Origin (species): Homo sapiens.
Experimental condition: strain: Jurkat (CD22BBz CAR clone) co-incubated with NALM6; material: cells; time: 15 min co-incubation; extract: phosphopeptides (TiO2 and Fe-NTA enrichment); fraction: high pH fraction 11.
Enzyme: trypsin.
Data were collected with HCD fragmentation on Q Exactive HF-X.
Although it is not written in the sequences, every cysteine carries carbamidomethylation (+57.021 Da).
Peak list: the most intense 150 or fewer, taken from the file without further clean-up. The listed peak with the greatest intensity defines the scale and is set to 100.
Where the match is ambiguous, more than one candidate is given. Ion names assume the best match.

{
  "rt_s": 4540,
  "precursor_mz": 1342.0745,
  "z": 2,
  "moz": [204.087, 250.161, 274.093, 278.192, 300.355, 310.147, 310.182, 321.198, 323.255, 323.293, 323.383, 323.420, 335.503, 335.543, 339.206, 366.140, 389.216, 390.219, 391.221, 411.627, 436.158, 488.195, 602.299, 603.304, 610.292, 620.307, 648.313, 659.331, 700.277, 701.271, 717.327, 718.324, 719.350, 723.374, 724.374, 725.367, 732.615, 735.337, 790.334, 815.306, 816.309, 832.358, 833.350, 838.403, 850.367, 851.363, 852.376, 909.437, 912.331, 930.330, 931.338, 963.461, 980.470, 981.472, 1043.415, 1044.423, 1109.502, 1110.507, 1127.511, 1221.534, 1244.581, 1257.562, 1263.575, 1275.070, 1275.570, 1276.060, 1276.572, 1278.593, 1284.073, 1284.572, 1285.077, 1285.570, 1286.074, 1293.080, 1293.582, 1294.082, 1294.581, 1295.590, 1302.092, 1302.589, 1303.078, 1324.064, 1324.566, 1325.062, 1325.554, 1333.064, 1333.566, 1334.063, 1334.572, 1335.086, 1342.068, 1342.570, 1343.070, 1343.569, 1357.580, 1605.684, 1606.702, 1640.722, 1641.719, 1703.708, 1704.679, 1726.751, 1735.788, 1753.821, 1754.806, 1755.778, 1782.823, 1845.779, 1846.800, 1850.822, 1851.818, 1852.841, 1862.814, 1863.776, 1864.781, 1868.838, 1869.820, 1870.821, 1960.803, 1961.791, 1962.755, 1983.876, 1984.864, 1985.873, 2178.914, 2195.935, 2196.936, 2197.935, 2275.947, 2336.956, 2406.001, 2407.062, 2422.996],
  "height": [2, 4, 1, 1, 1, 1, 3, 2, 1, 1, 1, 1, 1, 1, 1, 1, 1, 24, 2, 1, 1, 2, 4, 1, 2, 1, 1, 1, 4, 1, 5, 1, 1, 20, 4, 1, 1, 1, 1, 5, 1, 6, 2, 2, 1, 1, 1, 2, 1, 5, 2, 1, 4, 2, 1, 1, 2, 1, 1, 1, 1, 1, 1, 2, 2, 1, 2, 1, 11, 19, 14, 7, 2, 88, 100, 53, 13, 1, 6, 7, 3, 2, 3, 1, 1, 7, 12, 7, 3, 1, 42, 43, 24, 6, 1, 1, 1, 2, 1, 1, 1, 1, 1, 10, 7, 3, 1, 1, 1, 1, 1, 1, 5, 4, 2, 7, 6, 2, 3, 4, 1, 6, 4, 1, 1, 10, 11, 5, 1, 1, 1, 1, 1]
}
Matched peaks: 310.18 is y2 | 610.29 is y5 | 723.37 is y6 | 838.40 is y7 | 909.44 is y8 | 980.47 is y9 | 1109.50 is y10 | 1640.72 is y15 | 1753.82 is y16 | 1868.84 is y17 | 1983.88 is y18 | 2195.94 is y20 | 250.16 is b2 | 321.20 is b3 | 488.20 is b4 | 700.28 is b6 | 815.31 is b7 | 930.33 is b8 | 1043.42 is b9 | 963.46 is y9-NH3 | 1278.59 is y11-NH3 | 1735.79 is y16-H2O | 1850.82 is y17-H2O | 2178.91 is y20-NH3 | 2423.00 is y23-H3PO4 | 390.22 is b4-H3PO4 | 602.30 is b6-H3PO4 | 717.33 is b7-H3PO4 | 832.36 is b8-H3PO4 | 912.33 is b8-H2O | 1605.68 is b15-H3PO4 | 1862.81 is b18-H3PO4 | 2275.95 is b22-H3PO4 | 1293.08 is parent-H3PO4^2+ | 1333.06 is parent-H2O^2+ | 1342.07 is parent^2+ | 391.22 is b4-H3PO4 isotope | 603.30 is b6-H3PO4 isotope | 718.32 is b7-H3PO4 isotope | 724.37 is y6 isotope | 816.31 is b7 isotope | 931.34 is b8 isotope | 981.47 is y9 isotope | 1044.42 is b9 isotope | 1110.51 is y10 isotope | 1293.58 is parent-H3PO4^2+ isotope | 1294.08 is parent-H3PO4^2+ 2nd isotope | 1294.58 is parent-H3PO4^2+ 3rd isotope | 1333.57 is parent-H2O^2+ isotope | 1334.06 is parent-H2O^2+ 2nd isotope | 1334.57 is parent-H2O^2+ 3rd isotope | 1342.57 is parent^2+ isotope | 1343.07 is parent^2+ 2nd isotope | 1343.57 is parent^2+ 3rd isotope | 1641.72 is y15 isotope | 1851.82 is y17-H2O isotope | 1984.86 is y18 isotope | 1985.87 is y18 2nd isotope | 2196.94 is y20 isotope | 2197.94 is y20 2nd isotope
Leading candidate: R(+6.02)SAS(+79.97)PDDDLGSSNWEAADLGNEER(+6.02), probability 0.98
Mods: a heavy SILAC label on R1, phosphorylation on S4 and a heavy SILAC label on R24
Monoisotopic mass: 2682.1234 Da
Mass error: +4.1 ppm
Neutral mass: 2682.134 Da